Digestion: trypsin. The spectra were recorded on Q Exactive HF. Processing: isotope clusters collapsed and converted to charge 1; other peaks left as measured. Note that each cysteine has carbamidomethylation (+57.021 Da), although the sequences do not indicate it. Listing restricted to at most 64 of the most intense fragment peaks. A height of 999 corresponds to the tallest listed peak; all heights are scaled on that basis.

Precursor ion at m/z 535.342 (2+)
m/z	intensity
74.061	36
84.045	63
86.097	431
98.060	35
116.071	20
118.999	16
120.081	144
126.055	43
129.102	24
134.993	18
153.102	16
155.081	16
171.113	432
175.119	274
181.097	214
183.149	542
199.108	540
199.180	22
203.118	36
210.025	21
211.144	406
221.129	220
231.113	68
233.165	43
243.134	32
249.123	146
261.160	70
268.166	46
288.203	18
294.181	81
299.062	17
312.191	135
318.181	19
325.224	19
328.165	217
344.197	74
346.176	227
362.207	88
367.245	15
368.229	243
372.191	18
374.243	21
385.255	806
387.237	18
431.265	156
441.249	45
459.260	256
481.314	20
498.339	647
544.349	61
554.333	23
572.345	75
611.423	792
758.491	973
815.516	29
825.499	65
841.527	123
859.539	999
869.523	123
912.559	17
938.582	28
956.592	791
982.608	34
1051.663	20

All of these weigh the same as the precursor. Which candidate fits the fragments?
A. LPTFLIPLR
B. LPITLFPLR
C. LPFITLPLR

The answer is A, LPTFLIPLR. Matched b and y ions stand at 12 for A, 6 for B and 8 for C.

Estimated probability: 99%
Identified fragments: y7 (859.539) | y6 (758.491) | y3 (385.255) | y5 (611.423) | y8 (956.592) | y4 (498.339) | a2 (183.149) | int PT (199.108) | int PT-28 (171.113) | imm L/I (86.097) | b2 (211.144) | y1 (175.119) | b4 (459.260) | y3-17 (368.229) | int PTF (346.176) | int TF-28 (221.129) | int PTF-18 (328.165) | int PT-18 (181.097) | a4 (431.265) | int TF (249.123) | imm F (120.081) | b3 (312.191) | y7-18 (841.527) | int TFL (362.207) | b3-18 (294.181) | b5 (572.345) | int TFL-18 (344.197) | int FL (261.160) | int TF-18 (231.113) | a5 (544.349) | b4-18 (441.249) | int FL-28 (233.165) | imm T (74.061) | y8-18 (938.582) | b5-18 (554.333) | int FLI (374.243) | y4-17 (481.314) | y2 (288.203) | y3-18 (367.245)